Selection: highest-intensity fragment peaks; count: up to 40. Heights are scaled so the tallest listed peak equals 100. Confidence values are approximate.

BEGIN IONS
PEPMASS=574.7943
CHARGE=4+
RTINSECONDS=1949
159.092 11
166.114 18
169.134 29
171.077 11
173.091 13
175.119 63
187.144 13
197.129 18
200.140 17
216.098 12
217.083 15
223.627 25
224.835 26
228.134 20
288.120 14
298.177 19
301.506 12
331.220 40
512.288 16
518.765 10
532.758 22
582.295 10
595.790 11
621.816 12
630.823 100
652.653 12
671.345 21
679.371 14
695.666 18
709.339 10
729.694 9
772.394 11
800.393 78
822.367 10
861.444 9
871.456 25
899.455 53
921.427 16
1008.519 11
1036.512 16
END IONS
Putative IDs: {"[+57.0215]-LRESGAEVHPVTLTGMDDRR": 0.80}
Explained peaks: 166.11 (y2++); 169.13 (PV-CO internal); 175.12 (y1+); 197.13 (PV internal); 216.10 (SGA internal); 217.08 (ES internal); 223.63 (y3++); 298.18 (PVT internal); 331.22 (y2+); 518.77 (b9++); 532.76 (y9++); 582.30 (y10++); 621.82 (y11-H2O++); 630.82 (y11++); 671.35 (b6+); 709.34 (y19+++); 772.39 (a7+); 800.39 (b7+); 899.46 (b8+); 1008.52 (a9+); 1036.51 (b9+)

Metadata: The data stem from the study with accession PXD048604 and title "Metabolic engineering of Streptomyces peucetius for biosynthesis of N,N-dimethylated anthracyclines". The sample is from Streptomyces peucetius subsp. caesius. Digestion was done with trypsin. The instrument was Q Exactive HF, and the fragmentation method was HCD.